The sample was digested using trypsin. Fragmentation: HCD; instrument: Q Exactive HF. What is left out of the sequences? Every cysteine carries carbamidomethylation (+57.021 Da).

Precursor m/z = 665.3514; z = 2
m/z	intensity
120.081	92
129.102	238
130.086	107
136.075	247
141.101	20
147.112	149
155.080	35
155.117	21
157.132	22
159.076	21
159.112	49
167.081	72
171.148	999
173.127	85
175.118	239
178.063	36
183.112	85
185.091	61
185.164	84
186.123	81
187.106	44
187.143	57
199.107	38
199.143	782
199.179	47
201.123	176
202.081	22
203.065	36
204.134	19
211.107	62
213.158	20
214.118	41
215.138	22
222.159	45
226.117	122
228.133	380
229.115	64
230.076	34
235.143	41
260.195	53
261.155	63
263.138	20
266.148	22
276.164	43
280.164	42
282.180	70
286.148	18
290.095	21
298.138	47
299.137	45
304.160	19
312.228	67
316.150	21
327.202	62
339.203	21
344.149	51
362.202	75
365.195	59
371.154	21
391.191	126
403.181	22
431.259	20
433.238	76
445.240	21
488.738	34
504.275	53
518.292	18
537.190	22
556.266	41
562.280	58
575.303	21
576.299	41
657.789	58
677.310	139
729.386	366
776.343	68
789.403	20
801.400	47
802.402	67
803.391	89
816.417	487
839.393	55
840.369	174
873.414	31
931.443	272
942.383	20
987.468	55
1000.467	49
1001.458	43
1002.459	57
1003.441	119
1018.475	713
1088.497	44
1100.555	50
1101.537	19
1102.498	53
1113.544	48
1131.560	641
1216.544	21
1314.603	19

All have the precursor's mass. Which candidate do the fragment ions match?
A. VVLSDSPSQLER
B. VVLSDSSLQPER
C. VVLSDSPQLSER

Option C.

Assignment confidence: 0.99
Peaks accounted for: 167.081 int SP-H2O | 171.148 a_2 | 173.127 int LS-CO | 175.118 y_1 | 183.112 int LS-H2O | 185.091 int SP | 185.164 int VL-CO | 199.143 b_2 | 201.123 int LS | 203.065 int SD | 213.158 int VL | 226.117 int PQ | 286.148 y_2-H2O | 290.095 int SDS | 298.138 int LSD-H2O | 304.160 y_2 | 312.228 b_3 | 316.150 int LSD | 339.203 int PQL | 365.195 y_6^2+ | 391.191 y_3 | 403.181 int LSDS | 504.275 y_4 | 729.386 y_6 | 816.417 y_7 | 931.443 y_8 | 1000.467 y_9-H2O | 1001.458 y_9-NH3 | 1018.475 y_9 | 1113.544 y_10-H2O | 1131.560 y_10